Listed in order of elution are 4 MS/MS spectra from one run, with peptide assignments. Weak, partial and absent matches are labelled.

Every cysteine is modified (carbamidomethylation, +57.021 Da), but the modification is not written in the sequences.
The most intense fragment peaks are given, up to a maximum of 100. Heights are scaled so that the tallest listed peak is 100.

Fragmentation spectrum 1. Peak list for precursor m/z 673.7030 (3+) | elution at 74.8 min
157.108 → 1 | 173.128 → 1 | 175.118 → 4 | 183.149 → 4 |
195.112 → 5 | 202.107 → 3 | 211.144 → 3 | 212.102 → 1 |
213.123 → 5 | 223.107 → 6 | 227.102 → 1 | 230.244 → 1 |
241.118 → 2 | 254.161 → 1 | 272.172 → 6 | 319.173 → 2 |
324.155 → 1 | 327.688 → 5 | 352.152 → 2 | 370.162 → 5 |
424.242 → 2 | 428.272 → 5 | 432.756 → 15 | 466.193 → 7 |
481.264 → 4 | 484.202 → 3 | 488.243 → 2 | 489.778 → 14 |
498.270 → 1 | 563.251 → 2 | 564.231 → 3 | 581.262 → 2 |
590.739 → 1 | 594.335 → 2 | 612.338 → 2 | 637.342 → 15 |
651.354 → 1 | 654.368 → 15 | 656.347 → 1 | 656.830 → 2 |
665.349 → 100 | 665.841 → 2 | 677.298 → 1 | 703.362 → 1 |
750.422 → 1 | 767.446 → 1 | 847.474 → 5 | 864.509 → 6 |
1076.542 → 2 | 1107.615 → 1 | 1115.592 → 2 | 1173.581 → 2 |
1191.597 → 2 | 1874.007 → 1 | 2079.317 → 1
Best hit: unidentified

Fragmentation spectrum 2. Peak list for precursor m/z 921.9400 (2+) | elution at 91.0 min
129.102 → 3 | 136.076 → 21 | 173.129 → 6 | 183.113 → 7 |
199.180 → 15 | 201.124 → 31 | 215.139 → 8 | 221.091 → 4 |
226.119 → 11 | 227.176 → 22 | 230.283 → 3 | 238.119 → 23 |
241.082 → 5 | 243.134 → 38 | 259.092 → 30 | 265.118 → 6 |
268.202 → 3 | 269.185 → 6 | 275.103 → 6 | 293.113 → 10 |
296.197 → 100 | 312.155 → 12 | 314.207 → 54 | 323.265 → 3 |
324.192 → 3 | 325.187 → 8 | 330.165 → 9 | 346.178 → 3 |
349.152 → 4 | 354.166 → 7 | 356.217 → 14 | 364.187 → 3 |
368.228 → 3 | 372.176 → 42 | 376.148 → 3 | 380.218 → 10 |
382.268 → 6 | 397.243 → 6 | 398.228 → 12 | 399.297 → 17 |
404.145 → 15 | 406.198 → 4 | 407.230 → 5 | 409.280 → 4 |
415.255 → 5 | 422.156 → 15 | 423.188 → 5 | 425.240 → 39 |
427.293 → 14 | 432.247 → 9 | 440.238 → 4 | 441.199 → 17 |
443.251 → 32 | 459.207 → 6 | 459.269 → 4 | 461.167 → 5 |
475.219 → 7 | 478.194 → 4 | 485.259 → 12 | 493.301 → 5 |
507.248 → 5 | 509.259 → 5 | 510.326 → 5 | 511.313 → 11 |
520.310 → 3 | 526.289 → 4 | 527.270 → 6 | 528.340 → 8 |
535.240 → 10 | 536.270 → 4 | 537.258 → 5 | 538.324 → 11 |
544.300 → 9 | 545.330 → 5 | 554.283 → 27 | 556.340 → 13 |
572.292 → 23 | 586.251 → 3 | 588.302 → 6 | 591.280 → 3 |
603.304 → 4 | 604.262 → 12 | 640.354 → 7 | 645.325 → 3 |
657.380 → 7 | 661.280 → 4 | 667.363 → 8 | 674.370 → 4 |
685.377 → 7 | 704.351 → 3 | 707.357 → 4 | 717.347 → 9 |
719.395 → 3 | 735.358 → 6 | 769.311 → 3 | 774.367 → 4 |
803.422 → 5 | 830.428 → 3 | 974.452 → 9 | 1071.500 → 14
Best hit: not identified

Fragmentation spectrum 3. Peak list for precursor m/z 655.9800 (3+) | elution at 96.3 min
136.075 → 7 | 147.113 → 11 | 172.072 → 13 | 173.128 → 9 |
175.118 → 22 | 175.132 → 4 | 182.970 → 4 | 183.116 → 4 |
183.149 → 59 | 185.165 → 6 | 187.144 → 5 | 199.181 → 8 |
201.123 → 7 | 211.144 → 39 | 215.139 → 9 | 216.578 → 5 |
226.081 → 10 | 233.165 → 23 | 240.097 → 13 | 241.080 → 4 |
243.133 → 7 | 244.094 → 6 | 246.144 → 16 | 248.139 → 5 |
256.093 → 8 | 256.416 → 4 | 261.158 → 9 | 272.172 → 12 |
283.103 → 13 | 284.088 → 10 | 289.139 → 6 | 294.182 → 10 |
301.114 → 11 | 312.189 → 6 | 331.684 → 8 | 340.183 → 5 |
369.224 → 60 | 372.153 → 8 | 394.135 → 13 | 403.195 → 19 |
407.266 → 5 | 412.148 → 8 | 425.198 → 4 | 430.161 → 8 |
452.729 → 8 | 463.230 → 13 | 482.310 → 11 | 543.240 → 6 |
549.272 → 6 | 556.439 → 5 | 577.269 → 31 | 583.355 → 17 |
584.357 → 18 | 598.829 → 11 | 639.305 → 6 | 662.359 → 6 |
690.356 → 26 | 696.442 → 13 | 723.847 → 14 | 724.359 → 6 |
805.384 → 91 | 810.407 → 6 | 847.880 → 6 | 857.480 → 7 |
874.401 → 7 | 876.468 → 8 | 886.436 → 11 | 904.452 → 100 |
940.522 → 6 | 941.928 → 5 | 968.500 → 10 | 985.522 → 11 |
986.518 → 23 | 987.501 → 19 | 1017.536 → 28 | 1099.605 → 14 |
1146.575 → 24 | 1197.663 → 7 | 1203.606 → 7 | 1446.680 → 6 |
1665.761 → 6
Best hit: QIDIANGTS[+79.9663]SGGYRPPPR (prob. 25%); else QIDIANGTSSGGY[+79.9663]RPPPR (prob. 5%); else QIDIANGTSS[+79.9663]GGYRPPPR (prob. 5%)
Ion assignments under the best match:
y1: 175.118
y2: 272.172
y3: 369.224
y9: 986.518
y15++: 805.384
b16++: 847.880
y9-H2O: 968.500
imm(Y): 136.075

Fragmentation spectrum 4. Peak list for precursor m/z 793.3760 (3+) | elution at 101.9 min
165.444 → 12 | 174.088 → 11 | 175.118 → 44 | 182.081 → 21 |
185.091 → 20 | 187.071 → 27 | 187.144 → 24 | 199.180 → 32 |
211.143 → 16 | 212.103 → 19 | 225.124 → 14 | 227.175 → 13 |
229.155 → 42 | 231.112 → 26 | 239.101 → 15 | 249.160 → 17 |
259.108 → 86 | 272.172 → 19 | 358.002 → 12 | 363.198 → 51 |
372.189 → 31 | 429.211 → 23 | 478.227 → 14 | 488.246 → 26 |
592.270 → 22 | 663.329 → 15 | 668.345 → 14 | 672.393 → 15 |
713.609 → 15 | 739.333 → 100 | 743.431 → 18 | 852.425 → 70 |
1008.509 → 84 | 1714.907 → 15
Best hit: YGLGYQLCDNSVGVLFNDSTR (prob. 90%)
Formula: C103H156N28O35S | Matched intensity: 39% | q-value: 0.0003
Ion assignments:
y1: 175.118
y3: 363.198
y4: 478.227
y5: 592.270
y6: 739.333
y7: 852.425
y9: 1008.509

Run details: The sample was sourced from Homo sapiens. Myc-PLK1 immunopurified from 293T cells, SDS-PAGE, band excised, in-gel trypsin digestion; nano C18 UHPLC 130-min gradient; Q Exactive PRM with inclusion list of phospho and unmodified PLK1 peptides. Conditions of this sample: strain: HEK293T; material: immunopurified Myc-PLK1 from cells; genotype: Myc-PLK1 overexpression; treatment: vehicle (DMSO); time: 2 h. Proteolysis: trypsin. MS instrument: Q Exactive | fragmentation: HCD.